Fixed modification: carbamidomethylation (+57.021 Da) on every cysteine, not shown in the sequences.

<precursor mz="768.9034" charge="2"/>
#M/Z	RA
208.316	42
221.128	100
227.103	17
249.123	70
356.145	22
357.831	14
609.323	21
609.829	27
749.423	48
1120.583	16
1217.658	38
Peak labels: y7 749.423, y10 +EEI 1120.583, y11 +P 1217.658, y11(2+) 609.323, b2 +TF 249.123, a2 221.128, PE internal 227.103, PEE internal 356.145, y11(2+) isotope 609.829
Possible identities: {"TFAPEEISAMVLTK": "good"}
Modified residues: none
Monoisotopic mass: 1535.7905 Da
Mass error: +1.1 ppm
Share of listed intensity explained: 87%
Cleavages seen: 4 of 13
Protein match: Endoplasmic reticulum chaperone BiP (HSPA5, P11021)
Protein positions: 139-152
Taxon: Homo sapiens

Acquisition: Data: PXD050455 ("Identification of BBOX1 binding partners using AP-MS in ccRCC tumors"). The sample was prepared from Homo sapiens. Sample details: material: cell-derived xenograft tumor; extract: HA-agarose immunoprecipitate, tryptic digest. The digesting enzyme was trypsin. Instrument and fragmentation method: Q Exactive HF, HCD.